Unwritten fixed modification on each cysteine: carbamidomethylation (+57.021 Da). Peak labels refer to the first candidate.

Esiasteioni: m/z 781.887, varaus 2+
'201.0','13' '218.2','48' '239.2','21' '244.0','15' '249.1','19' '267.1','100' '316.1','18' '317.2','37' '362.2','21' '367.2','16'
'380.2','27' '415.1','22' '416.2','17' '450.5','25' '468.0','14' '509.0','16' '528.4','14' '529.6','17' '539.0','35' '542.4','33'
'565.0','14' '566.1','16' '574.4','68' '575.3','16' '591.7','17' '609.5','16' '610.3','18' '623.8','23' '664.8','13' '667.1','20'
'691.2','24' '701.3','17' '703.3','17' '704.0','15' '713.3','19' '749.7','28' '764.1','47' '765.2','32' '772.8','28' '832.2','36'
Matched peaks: y2+ at 218.2; y3+ at 317.2; b2+ at 267.1; b3+ at 380.2; b5+ at 566.1; b6+ at 703.3; b7+ at 832.2; b9++ at 539.0; b10++ at 574.4; b2-H2O+ at 249.1; b3-H2O+ at 362.2; p-H2O++ at 772.8
Top candidate: HEIEGHEPM[+15.9949]AVVAK
Probability: 99%
Mods: oxidation on M9
Molecular formula: C67H107N19O22S
Calculated monoisotopic mass: 1561.7559 Da
Explained intensity: 45%
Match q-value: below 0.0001
Protein match: Bacilliredoxin BrxB (brxB, P54534)
Location: 120-133
Neutral mass: 1561.759 Da
Order not shown by the fragments: H1-E2, E4-G5, P8-M9, A13-K14

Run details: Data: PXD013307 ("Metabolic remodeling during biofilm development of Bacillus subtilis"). In terms of species, the sample is from Bacillus subtilis subsp. subtilis NCIB 3610 = ATCC 6051 = DSM 10. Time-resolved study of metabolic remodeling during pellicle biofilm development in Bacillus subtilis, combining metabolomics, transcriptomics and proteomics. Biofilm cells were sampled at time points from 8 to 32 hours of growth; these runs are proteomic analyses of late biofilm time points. Cleaved with trypsin. Ions fragmented via HCD. Fragment m/z values are accurate only to about 0.5.